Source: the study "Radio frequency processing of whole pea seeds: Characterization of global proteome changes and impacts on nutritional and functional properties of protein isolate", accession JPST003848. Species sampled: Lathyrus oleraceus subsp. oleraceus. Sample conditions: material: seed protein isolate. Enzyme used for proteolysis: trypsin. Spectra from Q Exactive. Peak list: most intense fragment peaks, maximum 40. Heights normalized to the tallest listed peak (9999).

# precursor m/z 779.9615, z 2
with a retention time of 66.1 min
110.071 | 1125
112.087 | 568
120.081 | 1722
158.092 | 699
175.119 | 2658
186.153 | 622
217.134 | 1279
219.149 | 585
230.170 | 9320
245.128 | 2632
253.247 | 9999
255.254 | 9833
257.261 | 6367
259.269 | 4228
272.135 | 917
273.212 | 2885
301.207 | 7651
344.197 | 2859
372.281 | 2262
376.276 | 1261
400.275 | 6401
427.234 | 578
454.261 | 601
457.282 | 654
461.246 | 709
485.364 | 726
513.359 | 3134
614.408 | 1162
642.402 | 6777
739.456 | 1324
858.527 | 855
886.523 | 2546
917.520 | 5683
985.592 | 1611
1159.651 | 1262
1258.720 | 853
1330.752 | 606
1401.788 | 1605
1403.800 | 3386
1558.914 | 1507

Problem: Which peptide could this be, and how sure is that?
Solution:
1) (tmt)-AVIEPFVIATNR (near certain, 99%)

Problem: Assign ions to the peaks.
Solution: imm(R-NH3) = 112.087; imm(F) = 120.081; y1-NH3 = 158.092; y1 = 175.119; int(PF-CO) = 217.134; cleaved tag = 230.170; int(PF) = 245.128; y2-NH3 = 272.135; a1 = 273.212; b1 = 301.207; int(PFV) = 344.197; a2 = 372.281; b2 = 400.275; int(PFVI) = 457.282; y4 = 461.246; a3 = 485.364; b3 = 513.359; a4 = 614.408; b4 = 642.402; b5 = 739.456; a6 = 858.527; b6 = 886.523; y8 = 917.520; b7 = 985.592; y10 = 1159.651; y11 = 1258.720; precursor = 1558.914

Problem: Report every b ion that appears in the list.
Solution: b1, b2, b3, b4, b5, b6 and b7.

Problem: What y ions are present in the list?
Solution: y1, y4, y8, y10 and y11.